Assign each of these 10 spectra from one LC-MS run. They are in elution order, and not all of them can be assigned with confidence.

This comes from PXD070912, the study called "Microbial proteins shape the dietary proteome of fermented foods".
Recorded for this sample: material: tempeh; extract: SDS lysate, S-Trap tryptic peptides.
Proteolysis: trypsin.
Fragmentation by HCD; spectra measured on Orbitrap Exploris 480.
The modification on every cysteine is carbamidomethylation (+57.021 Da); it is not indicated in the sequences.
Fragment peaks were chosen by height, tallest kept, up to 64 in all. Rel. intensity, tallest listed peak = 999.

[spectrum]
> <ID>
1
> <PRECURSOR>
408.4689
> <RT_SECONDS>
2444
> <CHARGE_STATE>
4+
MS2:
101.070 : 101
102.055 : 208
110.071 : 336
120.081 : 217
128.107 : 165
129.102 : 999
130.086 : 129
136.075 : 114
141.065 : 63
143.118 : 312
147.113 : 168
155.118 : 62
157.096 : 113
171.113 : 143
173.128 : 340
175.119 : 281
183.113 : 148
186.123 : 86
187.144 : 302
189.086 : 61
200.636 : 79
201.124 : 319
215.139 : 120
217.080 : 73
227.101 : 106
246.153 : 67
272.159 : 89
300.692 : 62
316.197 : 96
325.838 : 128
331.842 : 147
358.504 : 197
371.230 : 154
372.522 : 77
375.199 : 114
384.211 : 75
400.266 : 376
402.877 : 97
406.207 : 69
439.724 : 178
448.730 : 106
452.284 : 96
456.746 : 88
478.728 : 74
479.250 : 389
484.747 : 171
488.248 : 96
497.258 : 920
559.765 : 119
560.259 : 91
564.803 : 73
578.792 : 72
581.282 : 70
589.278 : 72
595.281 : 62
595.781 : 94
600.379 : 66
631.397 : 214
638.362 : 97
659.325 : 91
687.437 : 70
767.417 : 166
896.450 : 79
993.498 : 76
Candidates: not identified

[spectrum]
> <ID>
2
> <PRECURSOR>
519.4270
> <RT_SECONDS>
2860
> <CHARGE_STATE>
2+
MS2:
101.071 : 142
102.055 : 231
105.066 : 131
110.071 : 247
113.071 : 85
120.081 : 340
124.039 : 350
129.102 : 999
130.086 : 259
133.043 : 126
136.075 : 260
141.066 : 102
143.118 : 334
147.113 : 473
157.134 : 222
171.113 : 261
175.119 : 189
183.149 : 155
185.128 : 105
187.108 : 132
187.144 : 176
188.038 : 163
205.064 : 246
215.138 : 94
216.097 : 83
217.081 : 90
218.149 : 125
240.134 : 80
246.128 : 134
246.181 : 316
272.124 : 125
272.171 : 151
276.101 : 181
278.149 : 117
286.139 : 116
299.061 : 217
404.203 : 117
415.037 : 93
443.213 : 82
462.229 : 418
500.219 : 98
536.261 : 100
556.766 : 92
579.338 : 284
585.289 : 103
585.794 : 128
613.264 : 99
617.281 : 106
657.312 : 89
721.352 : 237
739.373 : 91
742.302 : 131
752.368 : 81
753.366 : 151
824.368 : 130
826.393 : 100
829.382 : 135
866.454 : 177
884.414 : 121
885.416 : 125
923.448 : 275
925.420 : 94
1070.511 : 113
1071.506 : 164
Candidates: no peptide assigned

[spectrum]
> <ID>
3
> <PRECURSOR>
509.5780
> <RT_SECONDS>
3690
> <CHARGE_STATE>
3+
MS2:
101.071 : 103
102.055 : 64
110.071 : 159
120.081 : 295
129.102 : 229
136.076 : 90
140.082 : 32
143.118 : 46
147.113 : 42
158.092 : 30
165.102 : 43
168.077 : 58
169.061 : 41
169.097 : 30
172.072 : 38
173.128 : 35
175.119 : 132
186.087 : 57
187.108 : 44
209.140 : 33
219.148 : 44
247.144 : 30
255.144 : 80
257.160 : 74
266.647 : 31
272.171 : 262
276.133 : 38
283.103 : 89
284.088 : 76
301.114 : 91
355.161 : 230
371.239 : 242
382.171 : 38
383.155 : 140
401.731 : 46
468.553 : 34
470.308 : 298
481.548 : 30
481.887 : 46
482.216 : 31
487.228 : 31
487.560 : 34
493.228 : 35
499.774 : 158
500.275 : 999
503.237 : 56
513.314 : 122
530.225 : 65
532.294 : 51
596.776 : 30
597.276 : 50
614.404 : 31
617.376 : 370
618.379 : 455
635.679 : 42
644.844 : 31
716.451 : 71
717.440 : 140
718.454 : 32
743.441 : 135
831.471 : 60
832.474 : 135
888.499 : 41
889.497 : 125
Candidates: none found
Several fragments fit a peptide of similar m/z: QGDVFVVPR, charge 2, m/z 508.78; its peaks: y1 175.12, b2 186.09, y2 272.17, b3 301.11, y3 371.24, y4 470.31, y5 617.38, y7 831.47, y8 888.50

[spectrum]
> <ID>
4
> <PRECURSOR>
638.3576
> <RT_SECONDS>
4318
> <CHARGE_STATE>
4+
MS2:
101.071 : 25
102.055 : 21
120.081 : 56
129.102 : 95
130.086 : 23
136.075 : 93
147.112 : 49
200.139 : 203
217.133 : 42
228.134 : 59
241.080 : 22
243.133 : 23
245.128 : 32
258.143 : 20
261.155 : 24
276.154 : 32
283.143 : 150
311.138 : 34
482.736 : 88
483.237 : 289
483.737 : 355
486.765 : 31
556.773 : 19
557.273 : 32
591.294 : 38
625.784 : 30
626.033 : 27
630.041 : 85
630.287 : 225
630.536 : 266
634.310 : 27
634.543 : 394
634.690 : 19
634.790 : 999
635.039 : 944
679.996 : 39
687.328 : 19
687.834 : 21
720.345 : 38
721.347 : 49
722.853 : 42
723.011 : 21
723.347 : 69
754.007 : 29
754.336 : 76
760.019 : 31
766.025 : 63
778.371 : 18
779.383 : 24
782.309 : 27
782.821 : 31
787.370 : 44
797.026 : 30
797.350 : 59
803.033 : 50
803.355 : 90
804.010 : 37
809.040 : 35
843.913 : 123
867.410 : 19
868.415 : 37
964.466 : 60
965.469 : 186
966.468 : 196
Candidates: none found

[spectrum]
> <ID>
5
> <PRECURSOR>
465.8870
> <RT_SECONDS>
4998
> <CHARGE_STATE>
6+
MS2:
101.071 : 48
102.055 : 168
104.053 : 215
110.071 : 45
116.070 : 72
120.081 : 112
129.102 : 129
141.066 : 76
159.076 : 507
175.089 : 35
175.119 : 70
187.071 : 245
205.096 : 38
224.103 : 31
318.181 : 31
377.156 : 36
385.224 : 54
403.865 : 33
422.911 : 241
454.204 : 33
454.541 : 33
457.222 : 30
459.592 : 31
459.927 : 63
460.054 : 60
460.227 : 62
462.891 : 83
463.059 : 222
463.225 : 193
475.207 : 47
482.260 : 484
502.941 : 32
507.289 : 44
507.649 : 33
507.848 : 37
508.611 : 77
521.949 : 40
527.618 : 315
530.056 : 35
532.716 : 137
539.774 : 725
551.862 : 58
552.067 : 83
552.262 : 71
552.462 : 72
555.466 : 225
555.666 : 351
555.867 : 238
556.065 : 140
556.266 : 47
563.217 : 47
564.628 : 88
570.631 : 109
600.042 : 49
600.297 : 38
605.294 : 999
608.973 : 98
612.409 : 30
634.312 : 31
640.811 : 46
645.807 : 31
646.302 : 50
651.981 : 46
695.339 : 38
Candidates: no reliable match

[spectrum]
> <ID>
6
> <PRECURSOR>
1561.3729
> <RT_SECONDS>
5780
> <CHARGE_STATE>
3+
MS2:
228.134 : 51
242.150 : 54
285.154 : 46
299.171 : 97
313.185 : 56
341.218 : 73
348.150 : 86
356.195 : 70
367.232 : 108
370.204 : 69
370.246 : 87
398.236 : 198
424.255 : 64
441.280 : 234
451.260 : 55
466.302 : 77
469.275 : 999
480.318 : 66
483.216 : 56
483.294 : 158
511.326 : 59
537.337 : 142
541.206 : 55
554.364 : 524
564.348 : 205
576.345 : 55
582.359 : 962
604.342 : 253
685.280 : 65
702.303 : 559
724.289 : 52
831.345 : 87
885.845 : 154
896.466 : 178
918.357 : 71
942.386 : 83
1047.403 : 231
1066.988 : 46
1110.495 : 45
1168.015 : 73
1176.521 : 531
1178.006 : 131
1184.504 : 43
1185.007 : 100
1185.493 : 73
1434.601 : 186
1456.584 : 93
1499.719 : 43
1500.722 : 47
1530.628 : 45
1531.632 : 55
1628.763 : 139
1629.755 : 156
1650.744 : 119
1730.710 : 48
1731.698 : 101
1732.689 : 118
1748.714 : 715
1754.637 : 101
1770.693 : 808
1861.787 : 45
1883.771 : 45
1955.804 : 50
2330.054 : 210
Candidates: no confident match

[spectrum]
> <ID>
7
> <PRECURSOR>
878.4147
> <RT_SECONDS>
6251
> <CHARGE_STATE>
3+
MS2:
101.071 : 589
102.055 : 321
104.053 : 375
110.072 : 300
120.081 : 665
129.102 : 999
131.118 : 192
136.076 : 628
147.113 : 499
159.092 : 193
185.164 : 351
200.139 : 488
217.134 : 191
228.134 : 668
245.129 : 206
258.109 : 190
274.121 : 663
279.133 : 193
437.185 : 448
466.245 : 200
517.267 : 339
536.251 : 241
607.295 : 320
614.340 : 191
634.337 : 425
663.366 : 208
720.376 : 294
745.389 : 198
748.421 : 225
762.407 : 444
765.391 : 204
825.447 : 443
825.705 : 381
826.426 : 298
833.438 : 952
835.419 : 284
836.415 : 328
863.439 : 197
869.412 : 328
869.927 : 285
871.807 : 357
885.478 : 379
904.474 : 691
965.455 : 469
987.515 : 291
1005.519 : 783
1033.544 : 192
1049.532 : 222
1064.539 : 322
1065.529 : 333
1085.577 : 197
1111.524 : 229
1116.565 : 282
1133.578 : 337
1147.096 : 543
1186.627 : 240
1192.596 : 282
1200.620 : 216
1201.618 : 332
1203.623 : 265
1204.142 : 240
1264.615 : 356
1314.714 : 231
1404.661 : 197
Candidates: unidentified

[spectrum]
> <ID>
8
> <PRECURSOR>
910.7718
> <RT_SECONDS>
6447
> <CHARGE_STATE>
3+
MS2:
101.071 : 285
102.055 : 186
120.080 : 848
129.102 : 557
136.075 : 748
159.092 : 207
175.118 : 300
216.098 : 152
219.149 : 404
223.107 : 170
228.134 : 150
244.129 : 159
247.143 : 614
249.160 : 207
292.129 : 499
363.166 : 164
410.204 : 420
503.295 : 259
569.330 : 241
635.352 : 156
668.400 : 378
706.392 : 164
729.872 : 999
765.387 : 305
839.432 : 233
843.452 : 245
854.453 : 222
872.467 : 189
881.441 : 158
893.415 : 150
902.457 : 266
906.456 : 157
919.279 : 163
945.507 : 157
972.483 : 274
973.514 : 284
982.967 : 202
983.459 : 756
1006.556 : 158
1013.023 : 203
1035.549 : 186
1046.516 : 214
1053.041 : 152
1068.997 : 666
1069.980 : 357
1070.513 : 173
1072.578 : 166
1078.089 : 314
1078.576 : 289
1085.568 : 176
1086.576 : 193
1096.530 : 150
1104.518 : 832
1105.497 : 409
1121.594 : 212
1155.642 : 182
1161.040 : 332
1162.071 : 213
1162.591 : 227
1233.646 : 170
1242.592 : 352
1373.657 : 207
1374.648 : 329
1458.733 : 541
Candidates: not identified

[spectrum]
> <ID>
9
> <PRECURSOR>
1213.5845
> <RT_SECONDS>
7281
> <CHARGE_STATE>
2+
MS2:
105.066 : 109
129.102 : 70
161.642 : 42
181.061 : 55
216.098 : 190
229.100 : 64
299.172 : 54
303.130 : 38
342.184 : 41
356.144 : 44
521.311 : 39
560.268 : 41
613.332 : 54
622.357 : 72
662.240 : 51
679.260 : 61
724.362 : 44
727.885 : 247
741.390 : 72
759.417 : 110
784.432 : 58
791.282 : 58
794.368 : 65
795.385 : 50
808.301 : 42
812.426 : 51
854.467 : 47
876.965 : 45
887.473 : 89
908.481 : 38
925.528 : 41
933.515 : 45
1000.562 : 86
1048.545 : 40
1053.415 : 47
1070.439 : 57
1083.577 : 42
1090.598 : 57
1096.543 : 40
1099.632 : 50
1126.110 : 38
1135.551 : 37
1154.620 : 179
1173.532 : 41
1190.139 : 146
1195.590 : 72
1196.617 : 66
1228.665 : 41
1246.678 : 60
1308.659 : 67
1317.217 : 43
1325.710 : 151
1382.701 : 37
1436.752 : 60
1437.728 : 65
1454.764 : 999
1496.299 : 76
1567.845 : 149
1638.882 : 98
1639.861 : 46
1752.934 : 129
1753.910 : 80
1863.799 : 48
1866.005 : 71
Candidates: no reliable match

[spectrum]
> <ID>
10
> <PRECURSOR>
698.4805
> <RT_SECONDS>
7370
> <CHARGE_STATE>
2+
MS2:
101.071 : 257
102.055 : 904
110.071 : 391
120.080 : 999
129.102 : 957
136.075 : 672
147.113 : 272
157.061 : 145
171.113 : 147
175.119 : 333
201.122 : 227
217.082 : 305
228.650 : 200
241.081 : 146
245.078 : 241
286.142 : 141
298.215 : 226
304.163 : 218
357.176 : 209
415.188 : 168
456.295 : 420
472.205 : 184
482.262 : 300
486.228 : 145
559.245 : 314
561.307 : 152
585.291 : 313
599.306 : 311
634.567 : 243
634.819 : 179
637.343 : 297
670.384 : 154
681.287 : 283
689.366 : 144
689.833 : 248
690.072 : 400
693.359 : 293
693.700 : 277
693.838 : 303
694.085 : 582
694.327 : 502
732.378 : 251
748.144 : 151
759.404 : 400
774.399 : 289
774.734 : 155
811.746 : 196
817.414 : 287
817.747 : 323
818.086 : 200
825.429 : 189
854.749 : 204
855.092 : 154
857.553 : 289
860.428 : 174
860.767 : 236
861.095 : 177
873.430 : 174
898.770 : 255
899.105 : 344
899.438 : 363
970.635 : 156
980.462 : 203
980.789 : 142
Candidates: none found